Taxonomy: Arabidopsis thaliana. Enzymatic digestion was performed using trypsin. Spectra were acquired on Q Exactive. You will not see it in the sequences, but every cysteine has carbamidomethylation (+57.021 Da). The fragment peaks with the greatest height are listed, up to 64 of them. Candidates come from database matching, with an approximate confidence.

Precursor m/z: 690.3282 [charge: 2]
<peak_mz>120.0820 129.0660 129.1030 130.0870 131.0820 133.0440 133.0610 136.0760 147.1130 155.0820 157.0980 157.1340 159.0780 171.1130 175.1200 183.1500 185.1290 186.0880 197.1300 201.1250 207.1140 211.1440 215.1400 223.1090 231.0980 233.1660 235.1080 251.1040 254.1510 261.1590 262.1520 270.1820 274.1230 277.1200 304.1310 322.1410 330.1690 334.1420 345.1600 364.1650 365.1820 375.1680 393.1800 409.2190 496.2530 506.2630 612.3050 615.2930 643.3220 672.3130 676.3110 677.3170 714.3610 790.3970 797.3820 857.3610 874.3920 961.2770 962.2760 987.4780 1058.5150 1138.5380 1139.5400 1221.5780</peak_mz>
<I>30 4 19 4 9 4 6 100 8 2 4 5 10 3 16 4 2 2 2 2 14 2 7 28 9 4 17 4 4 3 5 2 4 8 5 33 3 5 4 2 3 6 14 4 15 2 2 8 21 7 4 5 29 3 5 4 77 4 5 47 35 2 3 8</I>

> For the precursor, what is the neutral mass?
With 1.00728 as the proton mass, (m/z − 1.00728) × 2 = 1378.642 Da.

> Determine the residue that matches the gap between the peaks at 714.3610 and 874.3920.
The spacing comes out at 160.0310. That corresponds to cysteine (C) with carbamidomethylation, residue mass 160.0306.

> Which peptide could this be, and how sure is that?
* SAYALCAFSFSR - 0.99

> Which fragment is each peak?
120.0820 (immonium F) | 131.0820 (a2) | 133.0440 (immonium C(cam)) | 136.0760 (immonium Y) | 157.1340 (AL-CO internal) | 159.0780 (b2) | 175.1200 (y1) | 185.1290 (AL internal) | 207.1140 (AY-CO internal) | 235.1080 (AY internal) | 262.1520 (y2) | 274.1230 (LC internal) | 304.1310 (b3-H2O) | 322.1410 (b3) | 345.1600 (ALC internal) | 365.1820 (a4) | 375.1680 (b4-H2O) | 393.1800 (b4) | 409.2190 (y3) | 496.2530 (y4) | 506.2630 (b5) | 643.3220 (y5) | 714.3610 (y6) | 857.3610 (y7-NH3) | 874.3920 (y7) | 987.4780 (y8) | 1058.5150 (y9) | 1221.5780 (y10)

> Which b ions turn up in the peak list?
b2, b3, b4 and b5.